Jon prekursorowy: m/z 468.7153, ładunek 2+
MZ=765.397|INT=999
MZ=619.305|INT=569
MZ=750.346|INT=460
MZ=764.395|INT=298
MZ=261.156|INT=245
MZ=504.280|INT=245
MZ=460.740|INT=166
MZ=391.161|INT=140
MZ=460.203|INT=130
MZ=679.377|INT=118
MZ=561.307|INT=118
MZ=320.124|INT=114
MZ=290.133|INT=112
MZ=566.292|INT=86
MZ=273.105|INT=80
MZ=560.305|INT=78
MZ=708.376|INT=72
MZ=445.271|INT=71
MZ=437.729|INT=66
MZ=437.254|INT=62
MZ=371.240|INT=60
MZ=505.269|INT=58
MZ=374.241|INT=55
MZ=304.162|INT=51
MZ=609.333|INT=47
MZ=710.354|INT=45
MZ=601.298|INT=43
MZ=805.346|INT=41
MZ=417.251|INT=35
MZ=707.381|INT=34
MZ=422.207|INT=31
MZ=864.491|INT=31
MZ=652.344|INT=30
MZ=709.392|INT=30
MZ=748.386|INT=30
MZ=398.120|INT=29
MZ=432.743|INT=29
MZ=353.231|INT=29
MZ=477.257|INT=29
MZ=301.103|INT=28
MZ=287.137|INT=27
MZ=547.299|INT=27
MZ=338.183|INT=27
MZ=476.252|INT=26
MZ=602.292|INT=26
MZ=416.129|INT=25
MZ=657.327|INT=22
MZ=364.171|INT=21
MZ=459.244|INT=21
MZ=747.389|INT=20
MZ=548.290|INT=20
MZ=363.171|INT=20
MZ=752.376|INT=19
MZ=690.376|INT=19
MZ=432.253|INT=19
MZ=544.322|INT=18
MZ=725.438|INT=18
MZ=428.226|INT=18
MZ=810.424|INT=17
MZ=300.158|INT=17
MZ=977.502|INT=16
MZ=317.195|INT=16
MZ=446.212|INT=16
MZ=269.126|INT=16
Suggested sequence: WMDSIER
Confidence: very strong
Modified residues: none; Chemical formula: C40H61N11O13S; Calculated mass: 935.4171 Da; Mass error: -1.1 ppm; Intensity explained: 30%; Bonds covered: 5 of 6; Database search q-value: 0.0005; Source protein: Uncharacterized protein (MXAN_6649, Q1CXV7); Residues: 77-83; Organism: Myxococcus xanthus; Residues the ladder does not order: E6-R7
Peak labels: 304.162 [y2], 417.251 [y3], 504.280 [y4], 619.305 [y5], 750.346 [y6], 287.137 [y2-NH3], 601.298 [y5-H2O], 290.133 [a2], 460.203 [precursor-NH3²⁺]

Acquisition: The specimen is from Myxococcus xanthus DK 1622. Proteins were digested with trypsin. Instrument: Orbitrap Exploris 480, HCD.